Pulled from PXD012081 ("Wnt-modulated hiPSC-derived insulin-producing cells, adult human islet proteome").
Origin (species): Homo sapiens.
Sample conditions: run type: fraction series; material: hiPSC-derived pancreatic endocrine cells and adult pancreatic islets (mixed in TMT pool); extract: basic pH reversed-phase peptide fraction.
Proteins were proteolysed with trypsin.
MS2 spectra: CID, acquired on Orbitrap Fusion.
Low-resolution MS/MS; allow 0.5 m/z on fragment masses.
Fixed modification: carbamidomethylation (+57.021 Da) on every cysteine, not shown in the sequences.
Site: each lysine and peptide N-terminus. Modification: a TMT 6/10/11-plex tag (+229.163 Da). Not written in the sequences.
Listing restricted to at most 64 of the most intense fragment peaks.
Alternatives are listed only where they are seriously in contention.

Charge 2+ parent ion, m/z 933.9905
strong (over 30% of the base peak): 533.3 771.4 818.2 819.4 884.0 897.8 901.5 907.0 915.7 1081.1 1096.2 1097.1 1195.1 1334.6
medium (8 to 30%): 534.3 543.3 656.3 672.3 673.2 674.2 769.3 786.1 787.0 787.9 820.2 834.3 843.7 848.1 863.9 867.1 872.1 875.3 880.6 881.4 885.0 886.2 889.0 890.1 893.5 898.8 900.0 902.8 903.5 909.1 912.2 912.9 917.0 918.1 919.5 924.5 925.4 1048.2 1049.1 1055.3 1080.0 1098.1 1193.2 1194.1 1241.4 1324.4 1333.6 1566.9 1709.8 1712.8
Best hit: ALELDPDN(+0.98)ETYK
Estimated probability: 95%
Not ruled out: none in contention
PTMs: deamidation on N8; Calculated monoisotopic mass: 1865.9664 Da; Precursor mass error: +0.0 ppm; Taxon: Homo sapiens
Assigned peaks: 543.3: b(3); 656.3: b(4); 769.3: y(4); 771.4: b(5); 884.0: y(5); 885.0: y(5) iso1; 1096.2: y(7); 1097.1: y(7) iso1; 1324.4: y(9)